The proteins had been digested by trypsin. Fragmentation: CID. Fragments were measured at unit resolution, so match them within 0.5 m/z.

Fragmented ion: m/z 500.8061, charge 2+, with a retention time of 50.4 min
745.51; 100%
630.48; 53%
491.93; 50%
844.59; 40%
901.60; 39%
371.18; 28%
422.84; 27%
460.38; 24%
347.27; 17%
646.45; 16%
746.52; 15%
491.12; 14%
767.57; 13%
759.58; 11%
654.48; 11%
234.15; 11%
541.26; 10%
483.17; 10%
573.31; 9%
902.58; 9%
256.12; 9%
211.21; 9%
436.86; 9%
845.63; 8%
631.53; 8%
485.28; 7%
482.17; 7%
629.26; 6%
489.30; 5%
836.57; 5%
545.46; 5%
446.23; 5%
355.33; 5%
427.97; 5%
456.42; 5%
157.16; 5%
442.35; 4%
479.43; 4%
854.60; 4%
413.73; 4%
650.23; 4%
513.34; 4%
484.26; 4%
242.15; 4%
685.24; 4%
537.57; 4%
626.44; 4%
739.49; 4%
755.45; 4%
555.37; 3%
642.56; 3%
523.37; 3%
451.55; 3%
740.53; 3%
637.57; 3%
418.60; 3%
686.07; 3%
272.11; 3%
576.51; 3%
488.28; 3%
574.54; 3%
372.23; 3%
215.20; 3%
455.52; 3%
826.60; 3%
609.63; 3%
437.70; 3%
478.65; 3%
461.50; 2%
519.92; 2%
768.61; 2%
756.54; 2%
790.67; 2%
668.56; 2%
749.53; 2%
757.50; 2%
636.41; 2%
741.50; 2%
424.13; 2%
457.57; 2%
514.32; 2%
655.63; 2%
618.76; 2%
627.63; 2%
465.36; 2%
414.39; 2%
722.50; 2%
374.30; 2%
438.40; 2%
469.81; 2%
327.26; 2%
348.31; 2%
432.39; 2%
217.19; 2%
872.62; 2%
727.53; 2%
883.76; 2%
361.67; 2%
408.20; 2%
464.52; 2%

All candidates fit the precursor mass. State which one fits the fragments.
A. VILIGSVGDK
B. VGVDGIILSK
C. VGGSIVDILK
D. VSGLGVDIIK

Answer: B

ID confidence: 99%
Fragment annotation: y7 = 745.51, y6 = 630.48, precursor-H2O²⁺ = 491.93, y8 = 844.59, y9 = 901.60, b4 = 371.18, y8²⁺ = 422.84, y4 = 460.38, y3 = 347.27, y7+i = 746.52, b8 = 767.57, b7 = 654.48, y2 = 234.15, b6 = 541.26, y5 = 573.31, y9+i = 902.58, b3 = 256.12, y8+i = 845.63, y6+i = 631.53, b9-H2O = 836.57, b2 = 157.16, b9 = 854.60, a7 = 626.44, b6-H2O = 523.37, b4+i = 372.23, y4+i = 461.50, b8+i = 768.61, b8-H2O = 749.53, b7-H2O = 636.41, b7+i = 655.63